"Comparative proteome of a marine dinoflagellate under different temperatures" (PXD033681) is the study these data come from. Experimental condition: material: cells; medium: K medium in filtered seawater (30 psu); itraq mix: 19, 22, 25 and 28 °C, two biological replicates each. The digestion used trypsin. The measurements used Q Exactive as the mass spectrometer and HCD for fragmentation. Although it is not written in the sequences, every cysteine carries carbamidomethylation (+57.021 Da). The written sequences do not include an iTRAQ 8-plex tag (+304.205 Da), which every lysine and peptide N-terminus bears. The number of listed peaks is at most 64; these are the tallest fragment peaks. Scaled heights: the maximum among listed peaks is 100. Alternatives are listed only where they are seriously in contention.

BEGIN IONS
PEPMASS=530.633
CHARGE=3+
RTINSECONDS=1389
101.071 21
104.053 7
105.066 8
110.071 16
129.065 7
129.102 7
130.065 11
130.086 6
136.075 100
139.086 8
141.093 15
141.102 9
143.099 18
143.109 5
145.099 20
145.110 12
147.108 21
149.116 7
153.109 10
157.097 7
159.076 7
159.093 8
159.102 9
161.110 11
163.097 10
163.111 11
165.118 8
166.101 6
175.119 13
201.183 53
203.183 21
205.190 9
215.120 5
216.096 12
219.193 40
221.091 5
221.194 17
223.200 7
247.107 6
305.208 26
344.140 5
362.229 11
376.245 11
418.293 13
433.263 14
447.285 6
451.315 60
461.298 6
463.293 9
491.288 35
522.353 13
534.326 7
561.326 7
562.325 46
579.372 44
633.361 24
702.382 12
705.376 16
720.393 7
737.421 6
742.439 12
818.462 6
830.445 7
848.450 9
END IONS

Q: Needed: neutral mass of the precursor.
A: Applying (m/z − 1.00728) × 3 yields 1588.877 Da.

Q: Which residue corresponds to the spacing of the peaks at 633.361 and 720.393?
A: That is a gap of 87.032, so it matches serine (S) (residue mass 87.032).

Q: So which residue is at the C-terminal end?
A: Lysine, K.

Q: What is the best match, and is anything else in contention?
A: WAASQYGAK
Probability: 99%

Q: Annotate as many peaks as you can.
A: 101.071 = imm Q; 136.075 = imm Y; 305.208 = cleaved tag; 451.315 = y(1); 463.293 = a(1); 491.288 = b(1); 522.353 = y(2); 534.326 = a(2); 562.325 = b(2); 579.372 = y(3); 633.361 = b(3); 702.382 = b(4)-H2O; 720.393 = b(4); 742.439 = y(4); 830.445 = b(5)-H2O; 848.450 = b(5)

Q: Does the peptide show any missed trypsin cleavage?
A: Zero missed sites.

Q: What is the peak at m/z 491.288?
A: That's b(1) at m/z 491.288, in other words the first residue (W), charge 1+.

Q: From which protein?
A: Glutathione-disulfide reductase (PCOR1329_LOCUS68537, A0ABN9WLP2, Prorocentrum cordatum), residues 110 to 118.